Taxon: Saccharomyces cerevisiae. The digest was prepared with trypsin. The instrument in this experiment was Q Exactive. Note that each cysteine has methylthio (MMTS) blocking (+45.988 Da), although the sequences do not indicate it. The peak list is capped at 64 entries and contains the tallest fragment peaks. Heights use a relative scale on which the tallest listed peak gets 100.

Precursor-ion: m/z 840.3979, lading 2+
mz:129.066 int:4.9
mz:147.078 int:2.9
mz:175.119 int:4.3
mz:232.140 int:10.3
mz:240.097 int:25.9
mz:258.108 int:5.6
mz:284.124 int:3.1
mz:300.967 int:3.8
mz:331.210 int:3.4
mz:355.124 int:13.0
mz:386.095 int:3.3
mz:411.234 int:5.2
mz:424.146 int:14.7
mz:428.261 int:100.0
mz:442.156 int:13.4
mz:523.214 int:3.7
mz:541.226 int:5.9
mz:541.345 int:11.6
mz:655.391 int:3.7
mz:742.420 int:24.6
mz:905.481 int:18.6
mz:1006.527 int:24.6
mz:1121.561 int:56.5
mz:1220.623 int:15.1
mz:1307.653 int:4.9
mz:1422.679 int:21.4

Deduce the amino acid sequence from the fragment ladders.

The 2+ precursor at m/z 840.3979 corresponds to a neutral mass of 1678.781 Da.

y ions read from the C-terminal end; the starting point is water plus a proton (19.018):
y1 175.119: +156.101 = R
y2 232.140: +57.021 = G
y3 331.210: +99.070 = V
y4 428.261: +97.051 = P
y5 541.345: +113.084 = L/I
y6 655.391: +114.046 = N
y7 742.420: +87.029 = S
y8 905.481: +163.061 = Y
y9 1006.527: +101.046 = T
y10 1121.561: +115.034 = D
y11 1220.623: +99.062 = V
y12 1307.653: +87.030 = S
y13 1422.679: +115.026 = D
End of the y ladder to MH+: 257.11 = tentatively A + W, or E + Q, order unknown

These singly charged ions give only part of the sequence: {257.11}DSVDTYSNLPVGR. Read L as L or I.

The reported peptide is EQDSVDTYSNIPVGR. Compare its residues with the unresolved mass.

EQ weighs 257.101, for the gap of 257.11.
Total: 1678.780 Da calculated, 1678.781 Da from the precursor.

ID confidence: 99%
Fragment matches: 175.12 [y1] | 232.14 [y2] | 240.10 [b2-H2O] | 258.11 [b2] | 331.21 [y3] | 355.12 [b3-H2O] | 411.23 [y4-NH3] | 428.26 [y4] | 442.16 [b4-H2O] | 541.23 [b5-H2O] | 541.35 [y5] | 655.39 [y6] | 742.42 [y7] | 905.48 [y8] | 1006.53 [y9] | 1121.56 [y10] | 1220.62 [y11] | 1307.65 [y12] | 1422.68 [y13]